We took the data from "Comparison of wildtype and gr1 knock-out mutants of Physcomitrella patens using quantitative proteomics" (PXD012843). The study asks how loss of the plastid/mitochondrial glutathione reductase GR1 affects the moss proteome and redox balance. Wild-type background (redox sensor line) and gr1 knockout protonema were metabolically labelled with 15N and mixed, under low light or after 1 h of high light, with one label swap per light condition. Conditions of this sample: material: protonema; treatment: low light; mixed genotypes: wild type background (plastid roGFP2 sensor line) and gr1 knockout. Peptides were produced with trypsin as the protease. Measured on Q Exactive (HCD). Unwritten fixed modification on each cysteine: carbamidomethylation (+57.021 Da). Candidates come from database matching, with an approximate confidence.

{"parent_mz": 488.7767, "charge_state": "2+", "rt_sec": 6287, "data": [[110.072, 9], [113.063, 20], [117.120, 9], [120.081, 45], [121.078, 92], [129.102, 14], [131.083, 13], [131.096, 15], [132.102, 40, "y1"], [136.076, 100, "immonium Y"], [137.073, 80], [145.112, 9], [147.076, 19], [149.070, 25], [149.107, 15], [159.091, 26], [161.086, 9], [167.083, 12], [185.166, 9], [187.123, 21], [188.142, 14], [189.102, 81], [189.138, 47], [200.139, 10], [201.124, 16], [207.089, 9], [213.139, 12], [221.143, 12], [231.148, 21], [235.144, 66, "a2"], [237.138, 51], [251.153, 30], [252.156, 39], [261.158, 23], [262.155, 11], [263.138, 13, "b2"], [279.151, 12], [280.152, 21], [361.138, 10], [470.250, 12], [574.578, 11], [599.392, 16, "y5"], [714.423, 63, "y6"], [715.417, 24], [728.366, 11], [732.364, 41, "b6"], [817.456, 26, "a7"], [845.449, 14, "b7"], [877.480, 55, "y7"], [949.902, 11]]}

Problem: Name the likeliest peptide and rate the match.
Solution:
  VYDRPTIL, high, 99%